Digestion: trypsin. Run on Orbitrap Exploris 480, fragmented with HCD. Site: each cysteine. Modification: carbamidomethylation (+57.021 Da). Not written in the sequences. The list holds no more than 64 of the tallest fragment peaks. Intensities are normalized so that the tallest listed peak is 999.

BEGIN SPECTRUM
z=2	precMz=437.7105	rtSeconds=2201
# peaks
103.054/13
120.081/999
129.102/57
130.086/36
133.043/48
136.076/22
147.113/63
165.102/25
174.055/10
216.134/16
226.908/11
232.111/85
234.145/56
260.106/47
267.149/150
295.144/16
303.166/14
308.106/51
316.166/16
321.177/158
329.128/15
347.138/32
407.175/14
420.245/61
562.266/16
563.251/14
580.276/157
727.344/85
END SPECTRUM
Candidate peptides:
  FFCVSSK	0.99
Modifications: only the fixed ones
Chemical formula: C40H59N9O11S
Explained intensity: 96%
Order not fixed by the main ion series: none
Labelled peaks: 120.081 (Imm-F), 129.102 (y1-H2O), 130.086 (y1-NH3), 133.043 (Imm-C(cam)), 147.113 (y1), 216.134 (y2-H2O), 232.111 (int(CV-CO)), 234.145 (y2), 260.106 (int(CV)), 267.149 (a2), 295.144 (b2), 303.166 (y3-H2O), 308.106 (int(FC)), 321.177 (y3), 329.128 (int(CVS-H2O)), 347.138 (int(CVS)), 407.175 (int(FCV)), 420.245 (y4), 562.266 (y5-H2O), 563.251 (y5-NH3), 580.276 (y5), 727.344 (y6)